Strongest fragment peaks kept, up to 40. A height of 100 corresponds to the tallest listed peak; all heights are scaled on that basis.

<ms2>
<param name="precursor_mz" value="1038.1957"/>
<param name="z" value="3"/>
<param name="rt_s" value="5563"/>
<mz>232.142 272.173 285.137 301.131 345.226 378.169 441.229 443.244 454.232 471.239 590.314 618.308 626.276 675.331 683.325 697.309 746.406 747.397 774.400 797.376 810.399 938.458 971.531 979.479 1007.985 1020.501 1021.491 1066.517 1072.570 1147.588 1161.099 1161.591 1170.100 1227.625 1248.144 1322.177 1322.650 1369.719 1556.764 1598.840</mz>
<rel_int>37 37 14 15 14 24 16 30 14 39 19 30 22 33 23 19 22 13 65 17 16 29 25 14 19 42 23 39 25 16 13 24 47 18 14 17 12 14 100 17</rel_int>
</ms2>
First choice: unknown
Observed mass: 3111.565 Da

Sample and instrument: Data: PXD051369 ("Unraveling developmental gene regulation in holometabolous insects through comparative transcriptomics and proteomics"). Derived from Bombyx mori. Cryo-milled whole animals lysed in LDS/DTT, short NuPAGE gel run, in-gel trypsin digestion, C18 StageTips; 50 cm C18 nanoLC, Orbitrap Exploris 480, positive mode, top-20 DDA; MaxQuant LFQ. The sample: material: whole animal; time: egg, freshly laid (white); stage: egg. Cleavage enzyme: trypsin. Setup: Orbitrap Exploris 480, HCD.